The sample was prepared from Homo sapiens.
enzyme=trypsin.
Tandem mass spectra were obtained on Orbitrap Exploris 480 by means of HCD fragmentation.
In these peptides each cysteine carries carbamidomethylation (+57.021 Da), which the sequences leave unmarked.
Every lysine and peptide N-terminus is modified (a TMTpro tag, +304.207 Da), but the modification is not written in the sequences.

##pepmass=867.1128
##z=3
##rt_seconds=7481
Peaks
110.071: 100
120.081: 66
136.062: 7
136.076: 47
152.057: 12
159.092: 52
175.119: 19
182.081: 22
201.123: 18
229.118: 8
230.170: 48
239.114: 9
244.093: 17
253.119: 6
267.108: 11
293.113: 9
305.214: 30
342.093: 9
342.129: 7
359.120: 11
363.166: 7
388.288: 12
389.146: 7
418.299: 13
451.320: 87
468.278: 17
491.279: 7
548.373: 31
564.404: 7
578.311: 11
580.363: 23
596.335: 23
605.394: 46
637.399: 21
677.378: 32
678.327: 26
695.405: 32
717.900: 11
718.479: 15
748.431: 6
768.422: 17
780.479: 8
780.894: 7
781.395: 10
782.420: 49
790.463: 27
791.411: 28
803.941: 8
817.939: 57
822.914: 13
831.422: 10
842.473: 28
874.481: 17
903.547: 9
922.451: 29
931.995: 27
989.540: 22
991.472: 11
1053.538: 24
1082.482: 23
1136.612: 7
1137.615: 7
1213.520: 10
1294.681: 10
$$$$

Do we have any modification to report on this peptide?
None to report.

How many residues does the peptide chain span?
19 residues in total.

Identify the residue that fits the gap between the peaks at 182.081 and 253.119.
That is a gap of 71.038, so it matches alanine (A) (residue mass 71.037).

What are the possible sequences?
IFLDRLEENEAIDQDLQAY 99%

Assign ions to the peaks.
120.08: F immonium, 136.08: Y immonium, 182.08: y1, 253.12: y2, 305.21: intact tag, 359.12: internal DQD, 363.17: y3-H2O, 418.30: b1, 717.90: b9^2, 782.42: b10^2, 817.94: b11^2, 874.48: b12^2, 932.00: b13^2, 1053.54: b15^2

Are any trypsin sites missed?
Yes, 1: after R5.